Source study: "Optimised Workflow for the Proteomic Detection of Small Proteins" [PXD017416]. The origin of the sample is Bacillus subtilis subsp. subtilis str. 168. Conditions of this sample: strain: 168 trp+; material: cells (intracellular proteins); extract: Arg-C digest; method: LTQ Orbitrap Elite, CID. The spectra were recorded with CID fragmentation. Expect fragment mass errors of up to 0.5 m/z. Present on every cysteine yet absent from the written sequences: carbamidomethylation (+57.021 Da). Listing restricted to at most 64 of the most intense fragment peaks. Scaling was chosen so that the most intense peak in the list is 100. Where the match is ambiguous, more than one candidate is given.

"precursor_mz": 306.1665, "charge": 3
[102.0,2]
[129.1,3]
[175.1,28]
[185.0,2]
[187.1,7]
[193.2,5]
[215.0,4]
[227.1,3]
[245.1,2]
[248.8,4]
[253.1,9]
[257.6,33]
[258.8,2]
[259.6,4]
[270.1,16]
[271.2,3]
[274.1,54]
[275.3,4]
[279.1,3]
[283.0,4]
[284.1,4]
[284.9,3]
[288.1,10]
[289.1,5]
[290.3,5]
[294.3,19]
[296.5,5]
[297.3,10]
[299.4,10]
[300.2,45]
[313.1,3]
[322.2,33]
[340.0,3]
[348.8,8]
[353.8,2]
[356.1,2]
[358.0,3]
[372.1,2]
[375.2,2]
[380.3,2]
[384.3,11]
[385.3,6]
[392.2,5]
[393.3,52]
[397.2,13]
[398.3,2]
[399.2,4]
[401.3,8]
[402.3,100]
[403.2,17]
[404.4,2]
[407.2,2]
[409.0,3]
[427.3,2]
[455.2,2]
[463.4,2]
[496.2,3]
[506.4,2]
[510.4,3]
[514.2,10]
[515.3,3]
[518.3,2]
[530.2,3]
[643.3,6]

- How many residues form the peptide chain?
  Its length is 7 residues.

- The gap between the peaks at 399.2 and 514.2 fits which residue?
  With a residue mass of 115.0, aspartate (D) matches the gap of 115.0.

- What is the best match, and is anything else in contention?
  IREDEVR
Assignment confidence: 0.99
Alternative assignments: none found

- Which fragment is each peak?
  175.1: y1+, 253.1: b2-NH3+, 257.6: b4++, 259.6: y4++, 270.1: b2+, 274.1: y2+, 300.2: parent-H2O+++, 322.2: b5++, 393.3: y6-H2O++, 399.2: b3+, 402.3: y6++, 403.2: y3+, 404.4: y3+ 13C, 496.2: b4-H2O+, 514.2: b4+, 515.3: b4+ 13C, 518.3: y4+, 643.3: b5+

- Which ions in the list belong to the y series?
  y1, y2, y3, y4 and y6.

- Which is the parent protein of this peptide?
  Iron-sulfur cluster carrier protein (salA, P50863), residues 2 to 8.